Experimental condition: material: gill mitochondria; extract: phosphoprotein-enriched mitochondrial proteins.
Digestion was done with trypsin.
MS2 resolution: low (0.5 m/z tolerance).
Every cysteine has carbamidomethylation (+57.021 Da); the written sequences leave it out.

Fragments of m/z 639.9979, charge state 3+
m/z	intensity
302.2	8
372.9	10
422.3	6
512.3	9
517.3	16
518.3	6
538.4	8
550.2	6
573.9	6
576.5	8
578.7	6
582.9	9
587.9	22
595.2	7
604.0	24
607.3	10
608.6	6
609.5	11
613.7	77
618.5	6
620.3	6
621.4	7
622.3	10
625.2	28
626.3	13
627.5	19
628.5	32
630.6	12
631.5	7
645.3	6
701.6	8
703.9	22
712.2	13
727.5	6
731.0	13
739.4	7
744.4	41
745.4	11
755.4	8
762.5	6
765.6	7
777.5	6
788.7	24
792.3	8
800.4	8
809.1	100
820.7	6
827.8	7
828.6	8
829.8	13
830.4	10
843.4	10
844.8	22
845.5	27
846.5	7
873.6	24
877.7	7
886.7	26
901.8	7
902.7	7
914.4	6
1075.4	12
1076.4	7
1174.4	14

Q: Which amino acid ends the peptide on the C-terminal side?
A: It is lysine (K).

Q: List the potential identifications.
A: GDEPILSYEAVVQQELK (firm, 99%)

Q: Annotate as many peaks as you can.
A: y6++ (372.9), y7++ (422.3), y4+ (517.3), y4+ iso1 (518.3), b10++ (538.4), b11-H2O++ (578.7), b11++ (587.9), y10++ (604.0), b6-H2O+ (607.3), b6+ (625.2), b6+ iso1 (626.3), b12-H2O++ (628.5), y5+ (645.3), b13++ (701.6), y12++ (703.9), b7+ (712.2), y6+ (744.4), y6+ iso1 (745.4), y14++ (809.1), b15++ (829.8), y7+ (843.4), y15++ (873.6), b16++ (886.7), y8+ (914.4), b10+ (1075.4), b10+ iso1 (1076.4), b11+ (1174.4)

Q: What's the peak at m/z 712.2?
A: Peak m/z 712.2 -> b7+: the first 7 residues (GDEPILS), charge 1+.

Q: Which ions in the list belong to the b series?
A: b6, b7, b10, b11, b13, b15 and b16.

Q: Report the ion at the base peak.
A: The signal at m/z 809.1 corresponds to y14++, namely the last 14 residues (PILSYEAVVQQELK), charge 2+.